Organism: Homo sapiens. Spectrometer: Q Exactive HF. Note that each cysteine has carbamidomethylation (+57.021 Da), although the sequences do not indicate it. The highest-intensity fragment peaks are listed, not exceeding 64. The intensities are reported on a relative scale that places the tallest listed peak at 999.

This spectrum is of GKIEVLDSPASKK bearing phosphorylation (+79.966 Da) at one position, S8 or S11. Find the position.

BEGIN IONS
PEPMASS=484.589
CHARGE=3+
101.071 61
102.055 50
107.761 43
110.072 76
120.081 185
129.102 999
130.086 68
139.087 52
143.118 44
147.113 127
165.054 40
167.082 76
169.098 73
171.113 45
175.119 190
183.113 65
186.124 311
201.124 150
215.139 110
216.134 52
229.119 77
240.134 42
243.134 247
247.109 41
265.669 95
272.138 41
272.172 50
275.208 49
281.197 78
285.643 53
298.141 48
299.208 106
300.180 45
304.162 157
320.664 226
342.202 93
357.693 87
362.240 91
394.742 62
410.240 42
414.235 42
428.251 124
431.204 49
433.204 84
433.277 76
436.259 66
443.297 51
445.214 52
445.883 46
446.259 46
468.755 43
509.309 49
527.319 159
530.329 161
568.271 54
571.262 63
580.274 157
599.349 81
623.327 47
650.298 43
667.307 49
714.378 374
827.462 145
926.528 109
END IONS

The peptide is GKIEVLDS(+79.97)PASKK, with the modification on S8. Checked against y5^2 at 265.669, y3 at 362.240 and y5 at 530.329: S8 fits, no fit for S11.

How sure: confident
Peak assignments: 129.102 (y1-H2O), 714.378 (y7-H3PO4), 186.124 (b2), 243.134 (internal IE), 530.329 (y5), 527.319 (b5), 580.274 (b11-H2O^2), 201.124 (internal EV-CO), 827.462 (y8-H3PO4), 147.113 (y1), 428.251 (b4), 215.139 (internal IE-CO), 926.528 (y9-H3PO4), 299.208 (b3), 265.669 (y5^2), 342.202 (internal IEV), 362.240 (y3), 357.693 (y7-H3PO4^2), 599.349 (y6-H3PO4), 281.197 (b3-H2O), 229.119 (internal EV), 433.277 (y4), 169.098 (b2-NH3), 130.086 (y1-NH3), 568.271 (y10-H2O^2), 216.134 (internal SK), 102.055 (E immonium), 275.208 (y2), 509.309 (b5-H2O), 300.180 (y6-H3PO4^2), 414.235 (y8-H3PO4^2), 410.240 (b4-H2O)